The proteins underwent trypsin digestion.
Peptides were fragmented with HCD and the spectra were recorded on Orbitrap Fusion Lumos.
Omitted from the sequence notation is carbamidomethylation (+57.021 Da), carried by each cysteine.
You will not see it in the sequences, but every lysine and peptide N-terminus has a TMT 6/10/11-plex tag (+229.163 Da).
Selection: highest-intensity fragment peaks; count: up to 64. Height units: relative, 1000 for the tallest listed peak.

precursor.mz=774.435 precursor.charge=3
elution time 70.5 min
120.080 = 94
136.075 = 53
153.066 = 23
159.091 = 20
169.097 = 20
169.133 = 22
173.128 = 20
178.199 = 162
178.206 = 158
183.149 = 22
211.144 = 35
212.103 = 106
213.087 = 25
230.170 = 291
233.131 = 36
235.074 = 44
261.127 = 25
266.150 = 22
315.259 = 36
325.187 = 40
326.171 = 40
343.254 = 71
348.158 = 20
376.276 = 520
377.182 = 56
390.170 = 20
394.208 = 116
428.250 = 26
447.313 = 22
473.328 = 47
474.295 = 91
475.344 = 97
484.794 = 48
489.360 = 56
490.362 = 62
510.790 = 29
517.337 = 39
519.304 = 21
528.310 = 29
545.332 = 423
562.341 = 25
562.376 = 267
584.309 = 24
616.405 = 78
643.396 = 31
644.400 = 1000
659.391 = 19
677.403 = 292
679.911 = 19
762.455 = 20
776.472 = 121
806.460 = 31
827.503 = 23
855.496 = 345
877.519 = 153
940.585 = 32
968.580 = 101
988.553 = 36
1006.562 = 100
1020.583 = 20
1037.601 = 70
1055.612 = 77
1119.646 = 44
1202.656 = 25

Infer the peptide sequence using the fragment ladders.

The precursor at m/z 774.435 with charge 3+ has a neutral mass of 2320.283 Da.

Stepping through the y ions from the C-terminus, beginning from water plus a proton (19.018):
y1 376.276: +357.258 = K(+229.16)
y2 475.344: +99.068 = V
y3 562.376: +87.032 = S
y4 677.403: +115.027 = D
y5 776.472: +99.069 = V
y6 877.519: +101.047 = T
y7 1006.562: +129.043 = E
y8 1119.646: +113.084 = L/I
MH+ minus the last y ion: 1201.64 = unidentified residues

b series, N-terminal end first, starting from the mass of a proton (1.007):
b1 343.254: +342.247 = L/I with the terminal +229.16
b2 474.295: +131.041 = M
b3 545.332: +71.037 = A
b4 644.400: +99.068 = V
b6 855.496: +211.096 = a gap consistent with N + P
b7 968.580: +113.084 = L/I
b8 1055.612: +87.032 = S
b9 1202.656: +147.044 = M(+15.99)

So far the sequence reads LMAV[211.096]LSM[Oxidation]LETVDSVK, with masses in place of the unread parts. L stands for leucine or isoleucine, which have the same mass.

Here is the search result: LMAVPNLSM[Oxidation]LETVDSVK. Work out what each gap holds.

- PN: calculated 211.096, observed 211.096
Calculated mass 2320.279 Da; observed 2320.283 Da.

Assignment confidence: 0.99
What each peak is: 376.276 -> y1 +K, 475.344 -> y2 +V, 562.376 -> y3 +S, 677.403 -> y4 +D, 776.472 -> y5 +V, 877.519 -> y6 +T, 1006.562 -> y7 +E, 1119.646 -> y8 +L, 343.254 -> b1 +L, 474.295 -> b2 +M, 545.332 -> b3 +A, 644.400 -> b4 +V, 855.496 -> b6 +PN, 968.580 -> b7 +L, 1055.612 -> b8 +S, 1202.656 -> b9 +M[Oxidation], 659.391 -> y4-H2O, 988.553 -> y7-H2O, 1037.601 -> b8-H2O, 315.259 -> a1, 517.337 -> a3, 616.405 -> a4, 827.503 -> a6, 940.585 -> a7, 212.103 -> int. PN, 233.131 -> int. M[Oxidation]L-CO, 235.074 -> int. SM[Oxidation], 261.127 -> int. M[Oxidation]L, 325.187 -> int. PNL, 348.158 -> int. LSM[Oxidation], 390.170 -> int. M[Oxidation]LE, 230.170 -> intact tag